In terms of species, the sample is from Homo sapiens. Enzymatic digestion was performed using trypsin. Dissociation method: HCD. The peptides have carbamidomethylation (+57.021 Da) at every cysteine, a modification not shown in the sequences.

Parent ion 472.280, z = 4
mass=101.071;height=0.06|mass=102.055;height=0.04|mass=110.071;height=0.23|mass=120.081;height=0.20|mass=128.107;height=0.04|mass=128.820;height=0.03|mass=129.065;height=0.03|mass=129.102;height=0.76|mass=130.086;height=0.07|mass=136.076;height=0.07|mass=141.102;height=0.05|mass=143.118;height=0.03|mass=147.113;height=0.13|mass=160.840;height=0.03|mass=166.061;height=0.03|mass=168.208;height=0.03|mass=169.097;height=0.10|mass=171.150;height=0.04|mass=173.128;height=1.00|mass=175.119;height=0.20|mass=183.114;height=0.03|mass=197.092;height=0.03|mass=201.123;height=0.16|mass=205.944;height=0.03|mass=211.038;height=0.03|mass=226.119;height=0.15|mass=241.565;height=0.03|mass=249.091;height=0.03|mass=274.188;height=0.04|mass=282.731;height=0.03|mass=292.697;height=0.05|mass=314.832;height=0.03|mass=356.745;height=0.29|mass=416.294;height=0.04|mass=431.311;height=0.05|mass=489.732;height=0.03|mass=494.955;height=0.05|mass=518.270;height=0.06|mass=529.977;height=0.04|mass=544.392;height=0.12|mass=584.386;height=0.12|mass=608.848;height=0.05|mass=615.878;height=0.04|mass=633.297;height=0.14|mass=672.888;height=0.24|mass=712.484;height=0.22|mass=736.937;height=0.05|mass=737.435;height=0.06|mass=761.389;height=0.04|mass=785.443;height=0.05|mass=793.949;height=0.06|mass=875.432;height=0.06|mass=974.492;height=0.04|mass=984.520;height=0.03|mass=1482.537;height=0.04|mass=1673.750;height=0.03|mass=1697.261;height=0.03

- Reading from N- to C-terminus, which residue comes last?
  That is lysine (K).

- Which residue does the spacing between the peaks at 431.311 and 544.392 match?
  The interval measures 113.081 and matches leucine or isoleucine (L/I), residue mass 113.084.

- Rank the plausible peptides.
  TVVNKDVFRDPALKRK
Conf.: confident
Competing matches: nothing close

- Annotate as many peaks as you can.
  [(147.11, "y(1) +K"), (431.31, "y(3) +KR"), (544.39, "y(4) +L"), (712.48, "y(6) +PA"), (356.75, "y(6)(2+)"), (672.89, "y(11)(2+)"), (736.94, "y(12)(2+) +K"), (793.95, "y(13)(2+) +N"), (201.12, "b(2) +TV"), (129.10, "y(1)-H2O"), (130.09, "y(1)-NH3"), (785.44, "y(13)-NH3(2+)"), (183.11, "b(2)-H2O"), (173.13, "a(2)"), (141.10, "internal-PA-CO"), (169.10, "internal-PA"), (518.27, "internal-DVFR"), (120.08, "imm(F)"), (737.44, "y(12)(2+) isotope")]

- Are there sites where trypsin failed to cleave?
  Missed after K5, R9, K14 and R15; count 4.

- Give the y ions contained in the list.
  y1, y3, y4, y6, y11, y12 and y13.